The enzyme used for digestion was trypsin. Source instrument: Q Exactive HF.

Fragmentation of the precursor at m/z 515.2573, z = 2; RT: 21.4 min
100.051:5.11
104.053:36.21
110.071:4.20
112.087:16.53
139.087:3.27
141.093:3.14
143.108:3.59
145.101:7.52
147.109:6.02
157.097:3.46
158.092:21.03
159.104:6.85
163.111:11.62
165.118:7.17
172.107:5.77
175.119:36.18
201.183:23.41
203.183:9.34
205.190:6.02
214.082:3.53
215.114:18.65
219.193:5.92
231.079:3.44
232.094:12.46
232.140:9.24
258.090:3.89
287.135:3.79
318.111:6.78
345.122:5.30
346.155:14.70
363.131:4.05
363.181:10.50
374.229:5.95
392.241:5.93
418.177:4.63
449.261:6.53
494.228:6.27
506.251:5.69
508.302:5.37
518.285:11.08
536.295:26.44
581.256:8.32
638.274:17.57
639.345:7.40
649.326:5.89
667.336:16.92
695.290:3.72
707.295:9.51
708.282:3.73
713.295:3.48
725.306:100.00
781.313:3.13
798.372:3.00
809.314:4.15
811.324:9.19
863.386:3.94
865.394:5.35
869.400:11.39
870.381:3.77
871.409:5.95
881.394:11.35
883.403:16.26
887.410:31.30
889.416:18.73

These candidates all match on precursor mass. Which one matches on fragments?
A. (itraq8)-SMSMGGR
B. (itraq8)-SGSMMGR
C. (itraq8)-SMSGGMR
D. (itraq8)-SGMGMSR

Choice B ((itraq8)-SGSMMGR).

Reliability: confident, 99%
Fragment annotation: imm M (104.053); y_1 (175.119); b_3 (536.295); y_1-NH3 (158.092); y_2-NH3 (215.114); y_6 (638.274); b_4 (667.336); imm R-NH3 (112.087); y_3-NH3 (346.155); b_3-H2O (518.285); y_3 (363.181); y_2 (232.140); y_5 (581.256); a_4 (639.345); b_2 (449.261); y_4 (494.228); b_1 (392.241); b_4-H2O (649.326); precursor-H2O^2 (506.251); a_3 (508.302); b_5 (798.372)